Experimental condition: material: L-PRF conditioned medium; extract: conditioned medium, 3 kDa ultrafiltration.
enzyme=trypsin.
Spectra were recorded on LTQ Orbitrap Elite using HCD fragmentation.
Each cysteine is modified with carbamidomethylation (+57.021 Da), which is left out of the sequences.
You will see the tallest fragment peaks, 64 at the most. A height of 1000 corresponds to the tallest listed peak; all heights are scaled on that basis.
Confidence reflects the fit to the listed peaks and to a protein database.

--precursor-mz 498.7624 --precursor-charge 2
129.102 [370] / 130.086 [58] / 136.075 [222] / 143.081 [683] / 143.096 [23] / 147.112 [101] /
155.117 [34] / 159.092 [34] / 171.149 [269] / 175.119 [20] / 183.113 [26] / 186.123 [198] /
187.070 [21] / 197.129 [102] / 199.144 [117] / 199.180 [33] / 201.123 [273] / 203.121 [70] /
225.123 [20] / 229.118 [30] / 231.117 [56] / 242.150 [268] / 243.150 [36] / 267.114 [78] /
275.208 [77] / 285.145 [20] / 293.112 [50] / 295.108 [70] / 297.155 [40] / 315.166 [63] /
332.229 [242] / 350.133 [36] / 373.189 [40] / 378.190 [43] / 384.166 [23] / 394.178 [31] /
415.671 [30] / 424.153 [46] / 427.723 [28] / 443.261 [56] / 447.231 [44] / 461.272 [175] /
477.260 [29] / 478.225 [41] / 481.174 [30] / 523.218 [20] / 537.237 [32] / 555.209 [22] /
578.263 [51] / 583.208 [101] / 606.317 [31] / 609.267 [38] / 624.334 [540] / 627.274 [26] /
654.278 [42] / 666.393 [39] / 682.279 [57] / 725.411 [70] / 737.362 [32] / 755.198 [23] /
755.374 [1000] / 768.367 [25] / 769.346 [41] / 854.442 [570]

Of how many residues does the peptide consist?
The peptide is 8 residues long.

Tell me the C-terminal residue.
The residue is lysine (K).

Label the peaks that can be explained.
147.11: y(1) +K
275.21: y(2) +K
332.23: y(3) +G
461.27: y(4) +E
624.33: y(5) +Y
755.37: y(6) +M
378.19: y(6) 2+
854.44: y(7) +V
427.72: y(7) 2+
143.08: b(1) +(+43.01)-V
242.15: b(2) +V
373.19: b(3) +M
129.10: y(1)-H2O
130.09: y(1)-NH3
443.26: y(4)-H2O
606.32: y(5)-H2O
737.36: y(6)-H2O
186.12: internal GK
187.07: internal EG
203.12: internal VM-CO
231.12: internal VM
267.11: internal MY-CO
293.11: internal YE
295.11: internal MY
297.16: internal EGK-H2O
315.17: internal EGK
350.13: internal YEG
394.18: internal VMY
424.15: internal MYE
478.23: internal YEGK
481.17: internal MYEG
523.22: internal VMYE
136.08: immonium Y

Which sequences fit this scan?
(+43.01)-VVMYEGKK 0.85